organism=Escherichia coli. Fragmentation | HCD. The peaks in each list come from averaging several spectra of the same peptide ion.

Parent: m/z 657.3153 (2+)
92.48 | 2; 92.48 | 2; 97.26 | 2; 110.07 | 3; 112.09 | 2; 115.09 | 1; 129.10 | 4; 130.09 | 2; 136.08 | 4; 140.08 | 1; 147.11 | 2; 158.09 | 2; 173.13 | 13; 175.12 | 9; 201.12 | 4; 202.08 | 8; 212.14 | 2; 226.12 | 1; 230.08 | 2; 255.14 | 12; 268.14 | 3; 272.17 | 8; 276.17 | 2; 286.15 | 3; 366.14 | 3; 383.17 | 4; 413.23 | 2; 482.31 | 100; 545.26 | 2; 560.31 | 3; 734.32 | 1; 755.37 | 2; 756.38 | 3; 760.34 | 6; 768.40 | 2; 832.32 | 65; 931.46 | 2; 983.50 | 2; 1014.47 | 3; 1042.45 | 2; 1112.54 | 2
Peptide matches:
1. Q[-17.0265]RDYGNDPLPR: high
PTMs: cyclisation to pyroglutamate on Q1
Formula: C56H84N18O19
Calculated monoisotopic mass: 1312.6160 Da
Explained intensity: 77%
Backbone bonds with an ion: 6 of 10
Protein: 1-(5-phosphoribosyl)-5-[(5-phosphoribosylamino)methylideneamino] imidazole-4-carboxamide isomerase (hisA, P10371)
Fragment annotation: 175.12 is y1+ | 272.17 is y2+ | 482.31 is y4+ | 768.40 is y7+ | 931.46 is y8+ | 268.14 is b2+ | 383.17 is b3+ | 832.32 is b7+ | 1042.45 is b9+ | 158.09 is y1-NH3+ | 255.14 is y2-NH3+ | 366.14 is b3-NH3+ | 1014.47 is a9+ | 202.08 is internal-ND-CO | 230.08 is internal-ND | 112.09 is R-NH3 immonium | 136.08 is Y immonium